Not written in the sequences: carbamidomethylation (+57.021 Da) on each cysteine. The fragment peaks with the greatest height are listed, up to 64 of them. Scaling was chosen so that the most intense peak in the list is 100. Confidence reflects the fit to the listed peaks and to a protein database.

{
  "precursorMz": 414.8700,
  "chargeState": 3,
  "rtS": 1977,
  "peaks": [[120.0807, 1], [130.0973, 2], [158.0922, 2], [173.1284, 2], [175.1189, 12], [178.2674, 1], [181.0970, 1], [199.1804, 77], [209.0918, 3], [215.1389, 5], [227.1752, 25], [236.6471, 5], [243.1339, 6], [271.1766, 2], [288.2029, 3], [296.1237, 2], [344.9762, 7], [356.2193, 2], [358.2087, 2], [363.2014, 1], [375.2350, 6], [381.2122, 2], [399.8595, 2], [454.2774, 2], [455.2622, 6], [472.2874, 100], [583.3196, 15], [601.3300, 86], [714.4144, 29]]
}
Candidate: EEAPGAESPSLR
Confidence: 65%
Alternative assignments: EEAPGASEPSLR, probability 25%
The order of two neighbouring residues is in doubt.
Interpreted peaks, assuming the first: 472.2874 = y4, 175.1189 = y1, 375.2350 = y3, 455.2622 = y4-NH3, 236.6471 = y4^2, 288.2029 = y2, 454.2774 = y4-H2O, 271.1766 = y2-NH3, 358.2087 = y3-NH3, 158.0922 = y1-NH3

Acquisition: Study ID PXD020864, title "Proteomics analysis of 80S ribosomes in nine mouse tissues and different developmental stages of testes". Organism: Mus musculus. The sample: material: liver; time: adult; extract: 80S ribosome (monosome) proteins. Proteins were digested with trypsin. Data were collected with HCD fragmentation on Orbitrap Fusion Lumos.